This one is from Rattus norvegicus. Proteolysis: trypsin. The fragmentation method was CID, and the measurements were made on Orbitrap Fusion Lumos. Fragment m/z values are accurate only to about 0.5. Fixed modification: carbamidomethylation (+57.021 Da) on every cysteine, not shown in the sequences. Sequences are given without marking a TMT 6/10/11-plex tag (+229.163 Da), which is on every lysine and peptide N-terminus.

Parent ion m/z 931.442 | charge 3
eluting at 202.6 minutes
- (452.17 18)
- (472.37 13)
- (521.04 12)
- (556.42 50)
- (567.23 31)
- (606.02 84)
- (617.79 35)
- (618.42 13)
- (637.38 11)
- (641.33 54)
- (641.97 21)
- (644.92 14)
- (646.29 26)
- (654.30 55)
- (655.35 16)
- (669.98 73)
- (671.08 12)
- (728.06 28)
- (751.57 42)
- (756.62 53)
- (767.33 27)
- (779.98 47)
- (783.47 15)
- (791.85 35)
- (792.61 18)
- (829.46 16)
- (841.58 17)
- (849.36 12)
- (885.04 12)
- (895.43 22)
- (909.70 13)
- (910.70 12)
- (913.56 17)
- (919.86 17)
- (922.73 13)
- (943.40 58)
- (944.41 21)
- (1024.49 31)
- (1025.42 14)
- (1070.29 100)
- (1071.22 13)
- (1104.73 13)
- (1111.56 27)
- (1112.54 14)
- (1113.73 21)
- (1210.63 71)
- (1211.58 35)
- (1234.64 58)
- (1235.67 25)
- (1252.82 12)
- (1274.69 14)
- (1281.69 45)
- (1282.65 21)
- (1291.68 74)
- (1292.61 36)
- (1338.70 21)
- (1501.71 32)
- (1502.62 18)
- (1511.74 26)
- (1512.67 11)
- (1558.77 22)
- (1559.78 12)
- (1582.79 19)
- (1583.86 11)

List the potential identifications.
FYDQCPAVAGYGPIEQLSDYNR
Match probability: 0.99

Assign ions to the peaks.
452.17 y3
472.37 b5++
556.42 b7++
567.23 y4
617.79 y10++
637.38 b3-H2O or y11-H2O++
646.29 y11++
654.30 y5
669.98 b10++
728.06 y12++
751.57 b11++
756.62 y13++
767.33 y6
779.98 b12++
783.47 b4
791.85 y14++
841.58 y15++
885.04 b14++
895.43 y7
943.40 b5
944.41 b5 iso1
1024.49 y8
1025.42 y8 iso1
1070.29 b17++
1104.73 b18-H2O++
1111.56 b7
1112.54 b7 iso1
1113.73 b18++
1210.63 b8
1211.58 b8 iso1
1234.64 y10
1235.67 y10 iso1
1252.82 b20++
1281.69 b9
1282.65 b9 iso1
1291.68 y11
1292.61 y11 iso1
1338.70 b10
1501.71 b11
1502.62 b11 iso1
1511.74 y13
1512.67 y13 iso1
1558.77 b12
1559.78 b12 iso1
1582.79 y14
1583.86 y14 iso1

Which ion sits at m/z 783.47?
The m/z 783.47 peak is b4, meaning the first 4 residues (FYDQ), charge 1+.